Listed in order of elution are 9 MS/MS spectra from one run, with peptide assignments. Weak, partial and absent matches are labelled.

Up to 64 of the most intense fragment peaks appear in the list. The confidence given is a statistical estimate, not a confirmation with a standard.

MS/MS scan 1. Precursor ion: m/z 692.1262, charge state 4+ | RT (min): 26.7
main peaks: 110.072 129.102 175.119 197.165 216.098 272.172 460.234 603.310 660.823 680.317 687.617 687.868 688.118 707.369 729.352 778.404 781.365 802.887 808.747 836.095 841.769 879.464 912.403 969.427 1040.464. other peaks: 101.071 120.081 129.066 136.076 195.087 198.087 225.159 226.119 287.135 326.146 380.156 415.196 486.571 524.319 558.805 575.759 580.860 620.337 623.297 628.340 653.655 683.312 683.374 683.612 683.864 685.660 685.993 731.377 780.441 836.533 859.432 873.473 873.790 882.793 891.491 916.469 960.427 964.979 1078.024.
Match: KIVIRPEPNLFHDGREHSVHVER selected as M+1 (confidence 99%)
Labelled peaks:
mz,ion
110.072,imm. H
120.081,imm. F
175.119,y1
225.159,b2-NH3
287.135,y2-NH3
486.571,y12^3
524.319,b9^2
580.860,b10^2
603.310,y10^2
660.823,y11^2
687.617,precursor-NH3^4
687.868,precursor-NH3^4 M+1
688.118,precursor-NH3^4 M+2
729.352,y12^2
780.441,b13^2
802.887,y13^2
808.747,y20^3
836.533,b7
841.769,y21^3
859.432,y14^2
879.464,y22^3
964.979,y16^2
1078.024,y18^2

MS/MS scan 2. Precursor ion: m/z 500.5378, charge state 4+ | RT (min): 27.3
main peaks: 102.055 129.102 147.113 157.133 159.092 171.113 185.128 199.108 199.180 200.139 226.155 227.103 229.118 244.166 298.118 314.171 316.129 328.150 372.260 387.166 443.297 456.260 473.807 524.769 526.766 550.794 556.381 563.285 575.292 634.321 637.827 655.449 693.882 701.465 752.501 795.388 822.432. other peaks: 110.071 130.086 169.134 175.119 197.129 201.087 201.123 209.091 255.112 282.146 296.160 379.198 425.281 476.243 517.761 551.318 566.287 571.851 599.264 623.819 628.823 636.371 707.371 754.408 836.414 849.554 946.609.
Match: TPEPSSPVKEPPPVLAKPK selected as M+1 (confidence 99%)
Labelled peaks:
mz,ion
102.055,imm. E
129.102,y1-H2O
130.086,y1-NH3
147.113,y1
157.133,int(LA-CO)
169.134,int(PV-CO)
171.113,a2
185.128,int(LA)
197.129,int(PV)
199.108,b2
200.139,int(AK)
209.091,int(PE-H2O)
226.155,y2-H2O
227.103,int(PE)
244.166,y2
328.150,b3
372.260,y3
425.281,y8^2
443.297,y4
473.807,y9^2
517.761,b10-H2O^2
526.766,b10^2
551.318,int(PVKEP)
556.381,y5
566.287,b11-H2O^2
575.292,b11^2
599.264,b6
623.819,b12^2
655.449,y6
752.501,y7
795.388,b8
849.554,y8
946.609,y9

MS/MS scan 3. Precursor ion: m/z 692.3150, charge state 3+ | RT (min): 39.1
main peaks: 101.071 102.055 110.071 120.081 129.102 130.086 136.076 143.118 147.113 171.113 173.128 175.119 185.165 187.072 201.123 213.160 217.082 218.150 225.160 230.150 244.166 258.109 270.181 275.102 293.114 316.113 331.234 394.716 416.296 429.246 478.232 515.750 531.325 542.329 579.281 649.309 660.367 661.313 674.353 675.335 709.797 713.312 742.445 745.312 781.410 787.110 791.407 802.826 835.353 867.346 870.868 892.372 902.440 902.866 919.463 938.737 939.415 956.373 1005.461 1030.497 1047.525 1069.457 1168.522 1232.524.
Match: GLVAEDAGEYLC[Carbamidomethyl]M[Oxidation]C[Carbamidomethyl]GKER selected as M+1 (confidence 90%)
Labelled peaks:
mz,ion
102.055,imm. E
136.076,imm. Y
143.118,a2
171.113,b2
175.119,y1
258.109,int(AGE)
270.181,b3
316.113,int(AED)
649.309,y5
709.797,y11^2
713.312,y12-CH4SO^2
745.312,y12^2
802.826,y13^2
835.353,y14-CH4SO^2
867.346,y14^2
870.868,y15-CH4SO^2
892.372,y7-CH4SO
902.866,y15^2
956.373,y7
1005.461,b10
1069.457,y8
1168.522,y9-CH4SO
1232.524,y9

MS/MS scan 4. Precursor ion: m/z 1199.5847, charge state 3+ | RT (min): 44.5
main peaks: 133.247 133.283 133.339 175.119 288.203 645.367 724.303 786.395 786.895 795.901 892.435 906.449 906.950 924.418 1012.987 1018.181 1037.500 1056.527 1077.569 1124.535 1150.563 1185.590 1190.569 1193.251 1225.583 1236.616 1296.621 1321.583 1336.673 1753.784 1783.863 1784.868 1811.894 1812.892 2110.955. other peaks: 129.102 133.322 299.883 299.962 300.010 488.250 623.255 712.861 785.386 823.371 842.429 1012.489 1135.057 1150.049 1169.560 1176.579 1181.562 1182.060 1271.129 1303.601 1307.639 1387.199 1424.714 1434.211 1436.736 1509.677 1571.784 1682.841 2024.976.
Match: IAEDDGKPRPAFSN[Deamidated]ALEPDFKATSITVTGSGSC[Carbamidomethyl]R selected as M+1 (confidence 90%)
Labelled peaks:
mz,ion
175.119,y1
488.250,int(PDFK)
623.255,y6
712.861,y14^2
724.303,y7
786.395,y15^2
786.895,y15^2 M+1
823.371,y8
842.429,b16^2
892.435,y17^2
906.950,b17^2
924.418,y9
1012.987,b19^2
1037.500,y10
1124.535,y11
1150.049,y22^2
1193.251,precursor-H2O^3
1225.583,y12
1236.616,b23^2
1271.129,b24-H2O^2
1296.621,y13
1307.639,y25^2
1336.673,b25^2
1387.199,b26^2
1424.714,y14
1434.211,y27^2
1436.736,b27^2
1571.784,y15
1783.863,y17
1784.868,y17 M+1
1812.892,b17
2024.976,b19

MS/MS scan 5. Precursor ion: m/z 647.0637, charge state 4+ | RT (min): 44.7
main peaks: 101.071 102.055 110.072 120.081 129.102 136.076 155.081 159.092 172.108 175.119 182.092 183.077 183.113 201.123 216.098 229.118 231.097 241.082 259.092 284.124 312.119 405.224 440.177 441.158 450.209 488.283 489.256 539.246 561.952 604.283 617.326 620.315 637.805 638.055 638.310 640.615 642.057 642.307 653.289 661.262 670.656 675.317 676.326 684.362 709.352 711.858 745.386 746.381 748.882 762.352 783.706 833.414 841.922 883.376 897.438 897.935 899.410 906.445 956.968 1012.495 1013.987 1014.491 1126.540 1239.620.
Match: QAEEVNTEWEKLNLHSADWQR selected as M+2 (confidence 99%)
Labelled peaks:
mz,ion
101.071,a1
102.055,imm. E
110.072,imm. H
159.092,imm. W
172.108,a2
175.119,y1
182.092,b2-H2O
183.077,b2-NH3
201.123,int(EV-CO)
216.098,int(NT)
229.118,int(EV)
231.097,int(TE)
241.082,int(EE-H2O)
259.092,int(EE)
312.119,b3-NH3
440.177,b4-H2O
441.158,b4-NH3
450.209,y7^2
489.256,y3
539.246,b5-H2O
604.283,y4
620.315,y10^2
638.310,y15^3
642.057,precursor-H2O^4
642.307,precursor-NH3^4
653.289,b6-H2O
675.317,y5
676.326,y16^3
684.362,y11^2
709.352,y17^3
748.882,y12^2
762.352,y6
833.414,y13-NH3^2
841.922,y13^2
883.376,b8-H2O
897.438,y14-H2O^2
897.935,y14-NH3^2
899.410,y7
906.445,y14^2
956.968,y15^2
1012.495,y8
1013.987,y16^2
1014.491,y16^2 M+1
1126.540,y9
1239.620,y10

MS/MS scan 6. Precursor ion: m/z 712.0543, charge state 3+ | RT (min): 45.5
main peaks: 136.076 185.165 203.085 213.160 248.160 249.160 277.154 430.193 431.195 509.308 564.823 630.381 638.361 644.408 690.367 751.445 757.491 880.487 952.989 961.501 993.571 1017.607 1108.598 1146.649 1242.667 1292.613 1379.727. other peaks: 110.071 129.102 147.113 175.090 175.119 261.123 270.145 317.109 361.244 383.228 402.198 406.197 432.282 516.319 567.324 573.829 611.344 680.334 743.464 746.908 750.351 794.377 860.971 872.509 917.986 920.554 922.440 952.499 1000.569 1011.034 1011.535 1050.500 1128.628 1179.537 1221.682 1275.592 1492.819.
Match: LVSNN[Deamidated]ILHNQQELPTALTK (confidence 75%); or LVSN[Deamidated]NILHNQQELPTALTK (confidence 20%)
These differ only in where the modification sits.
Labelled peaks for the leading candidate:
mz,ion
110.071,imm. H
129.102,y1-H2O
147.113,y1
185.165,a2
213.160,b2
248.160,y2
270.145,int(PTA)
317.109,int(SNN[Deamidated])
361.244,y3
383.228,int(LPTA)
430.193,int(SNN[Deamidated]I)
432.282,y4
630.381,y6
690.367,y12^2
743.464,y7
746.908,y13^2
860.971,y15^2
872.509,y8
917.986,y16^2
952.499,y17-H2O^2
952.989,y17-NH3^2
961.501,y17^2
1000.569,y9
1011.034,y18^2
1011.535,y18^2 M+1
1128.628,y10
1242.667,y11
1379.727,y12
1492.819,y13

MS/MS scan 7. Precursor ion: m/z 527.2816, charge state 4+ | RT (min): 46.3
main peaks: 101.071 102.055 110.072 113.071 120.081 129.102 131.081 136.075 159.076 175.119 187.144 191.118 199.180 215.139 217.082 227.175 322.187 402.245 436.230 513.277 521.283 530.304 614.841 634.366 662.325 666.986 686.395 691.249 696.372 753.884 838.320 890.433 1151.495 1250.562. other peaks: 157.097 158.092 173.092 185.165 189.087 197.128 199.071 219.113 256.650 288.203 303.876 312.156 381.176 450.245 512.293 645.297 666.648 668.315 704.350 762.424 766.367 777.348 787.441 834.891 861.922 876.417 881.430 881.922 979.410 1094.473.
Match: LLVGSEDYGRDLTGVQNLR selected as M+1 (confidence 99%)
Labelled peaks:
mz,ion
101.071,imm. Q
102.055,imm. E
136.075,imm. Y
158.092,y1-NH3
175.119,y1
199.180,a2
227.175,b2
288.203,y2
402.245,y3
512.293,y4-H2O
513.277,y4-NH3
530.304,y4
614.841,y11^2
686.395,y6
696.372,y12^2
753.884,y13^2
787.441,y7
861.922,y15^2
881.430,y16-H2O^2
881.922,y16-NH3^2
890.433,y16^2

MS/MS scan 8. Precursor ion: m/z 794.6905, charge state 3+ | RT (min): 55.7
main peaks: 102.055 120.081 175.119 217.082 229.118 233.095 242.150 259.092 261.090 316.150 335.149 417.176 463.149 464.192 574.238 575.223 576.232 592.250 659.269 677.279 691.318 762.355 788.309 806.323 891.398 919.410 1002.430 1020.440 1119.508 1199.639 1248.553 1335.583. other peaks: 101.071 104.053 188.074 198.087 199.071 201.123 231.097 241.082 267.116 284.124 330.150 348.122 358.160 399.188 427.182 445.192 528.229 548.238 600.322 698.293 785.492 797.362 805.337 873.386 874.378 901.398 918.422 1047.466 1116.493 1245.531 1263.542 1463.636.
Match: MESDLTQ[Deamidated]LQSEVEEAVQEC[Carbamidomethyl]R (confidence 90%)
Labelled peaks:
mz,ion
101.071,imm. Q
102.055,imm. E
104.053,imm. M
175.119,y1
199.071,int(ES-H2O)
201.123,int(DL-CO)
217.082,int(ES)
229.118,int(DL)
231.097,int(TQ[Deamidated])
233.095,a2
241.082,int(EE-H2O)
242.150,int(LQ)
259.092,int(EE)
261.090,b2
316.150,int(SDL)
335.149,y2
348.122,b3
358.160,int(EVE)
445.192,int(ESDL)
463.149,b4
464.192,y3
548.238,a5
574.238,y4-H2O
575.223,y4-NH3
576.232,b5
592.250,y4
659.269,b6-H2O
677.279,b6
691.318,y5
762.355,y6
788.309,b7-H2O
806.323,b7
873.386,y7-H2O
874.378,y7-NH3
891.398,y7
901.398,b8-H2O
919.410,b8
1002.430,y8-H2O
1020.440,y8
1047.466,b9
1116.493,b10-H2O
1119.508,y9
1245.531,b11-H2O
1248.553,y10
1263.542,b11
1335.583,y11
1463.636,y12

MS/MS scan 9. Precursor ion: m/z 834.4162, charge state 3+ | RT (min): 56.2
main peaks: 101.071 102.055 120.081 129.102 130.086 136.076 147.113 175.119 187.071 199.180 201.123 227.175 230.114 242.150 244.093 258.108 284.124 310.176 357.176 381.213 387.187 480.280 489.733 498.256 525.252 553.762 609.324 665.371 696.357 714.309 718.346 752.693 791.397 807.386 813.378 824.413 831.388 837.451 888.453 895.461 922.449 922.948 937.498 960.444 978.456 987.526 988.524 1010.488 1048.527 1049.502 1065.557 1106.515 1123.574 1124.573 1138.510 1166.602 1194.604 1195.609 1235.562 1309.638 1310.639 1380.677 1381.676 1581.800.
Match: M[Oxidation]PATIDSVFAGEVTQLQSEVAYK selected as M+1 (confidence 98%)
Labelled peaks:
mz,ion
101.071,imm. Q
102.055,imm. E
120.081,imm. F
129.102,y1-H2O
130.086,y1-NH3
136.076,imm. Y
147.113,y1
187.071,int(GE)
201.123,int(VT)
230.114,int(TQ)
242.150,int(QL)
258.108,int(AGE)
310.176,y2
357.176,int(AGEV)
381.213,y3
387.187,int(GEVT)
480.280,y4
498.256,int(PATID)
609.324,y5
696.357,y6
714.309,b7-H2O
807.386,y7-NH3
813.378,b8-H2O
824.413,y7
831.388,b8
937.498,y8
960.444,b9-H2O
978.456,b9
1048.527,y9-NH3
1049.502,b10
1065.557,y9
1106.515,b11
1166.602,y10
1235.562,b12

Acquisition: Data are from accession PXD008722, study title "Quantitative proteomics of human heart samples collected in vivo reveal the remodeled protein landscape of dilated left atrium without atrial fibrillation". The analysed material came from Homo sapiens. Proteolysis: trypsin. Setup: Q Exactive, HCD.